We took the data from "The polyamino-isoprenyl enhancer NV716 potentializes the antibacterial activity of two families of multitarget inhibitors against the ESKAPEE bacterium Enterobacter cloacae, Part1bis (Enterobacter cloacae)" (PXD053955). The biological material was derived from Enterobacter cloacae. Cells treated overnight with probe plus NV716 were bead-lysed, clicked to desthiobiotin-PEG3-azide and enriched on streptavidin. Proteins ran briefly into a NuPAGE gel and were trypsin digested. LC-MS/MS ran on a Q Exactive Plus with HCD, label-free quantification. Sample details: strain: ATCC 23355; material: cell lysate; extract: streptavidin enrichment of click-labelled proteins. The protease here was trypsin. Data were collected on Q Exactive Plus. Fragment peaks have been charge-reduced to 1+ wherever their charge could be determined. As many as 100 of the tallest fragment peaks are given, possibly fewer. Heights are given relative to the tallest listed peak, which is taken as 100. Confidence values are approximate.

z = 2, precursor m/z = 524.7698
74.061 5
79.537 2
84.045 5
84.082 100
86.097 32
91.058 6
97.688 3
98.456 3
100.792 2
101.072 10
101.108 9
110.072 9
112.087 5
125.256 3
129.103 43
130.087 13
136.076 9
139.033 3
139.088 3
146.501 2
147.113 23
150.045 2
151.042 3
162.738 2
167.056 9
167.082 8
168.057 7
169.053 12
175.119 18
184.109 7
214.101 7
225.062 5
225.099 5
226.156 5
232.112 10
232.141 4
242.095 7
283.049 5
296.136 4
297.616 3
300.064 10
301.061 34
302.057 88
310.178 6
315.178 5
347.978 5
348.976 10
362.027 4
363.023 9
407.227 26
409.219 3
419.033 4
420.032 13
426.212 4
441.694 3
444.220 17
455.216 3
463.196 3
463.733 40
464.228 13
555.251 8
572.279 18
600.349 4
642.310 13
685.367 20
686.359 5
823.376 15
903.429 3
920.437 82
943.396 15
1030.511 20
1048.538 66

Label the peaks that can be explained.
m/z 84.082: immonium K-NH3
m/z 920.437: y8
m/z 1048.538: precursor
m/z 129.103: y1-H2O
m/z 407.227: y3
m/z 147.113: y1
m/z 823.376: y7
m/z 642.310: b6
m/z 130.087: y1-NH3
m/z 136.076: immonium Y
m/z 101.108: a1
m/z 310.178: y2
m/z 74.061: immonium T
m/z 84.045: immonium E-H2O
m/z 226.156: b2

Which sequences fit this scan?
KPGETEPYK
Reliability: very high, 99%